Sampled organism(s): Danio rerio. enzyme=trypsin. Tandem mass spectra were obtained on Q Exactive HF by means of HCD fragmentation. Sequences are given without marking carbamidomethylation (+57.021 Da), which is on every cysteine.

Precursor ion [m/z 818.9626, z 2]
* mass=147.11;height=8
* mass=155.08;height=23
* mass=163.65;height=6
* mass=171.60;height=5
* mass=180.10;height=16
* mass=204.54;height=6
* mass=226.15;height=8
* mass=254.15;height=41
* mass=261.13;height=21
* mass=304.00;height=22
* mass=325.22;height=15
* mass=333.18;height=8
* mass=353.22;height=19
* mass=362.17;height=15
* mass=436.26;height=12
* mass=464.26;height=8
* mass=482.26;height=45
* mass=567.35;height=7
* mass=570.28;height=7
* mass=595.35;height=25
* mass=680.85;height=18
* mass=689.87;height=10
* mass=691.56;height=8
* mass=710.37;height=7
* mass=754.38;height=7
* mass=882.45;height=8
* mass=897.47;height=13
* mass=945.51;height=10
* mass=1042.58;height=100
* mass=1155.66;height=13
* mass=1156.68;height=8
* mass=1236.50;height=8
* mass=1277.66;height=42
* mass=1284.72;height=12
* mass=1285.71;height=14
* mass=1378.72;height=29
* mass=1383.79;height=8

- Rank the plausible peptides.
  PGVVEIPTLEELNVK - secure

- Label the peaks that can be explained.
  147.11 = y1, 155.08 = b2, 226.15 = a3, 254.15 = b3, 325.22 = a4, 353.22 = b4, 464.26 = b5-18, 482.26 = b5, 567.35 = a6, 570.28 = internal-PTLEE, 595.35 = b6, 945.51 = y8, 1042.58 = y9, 1155.66 = y10, 1284.72 = y11, 1285.71 = y11 iso1, 1383.79 = y12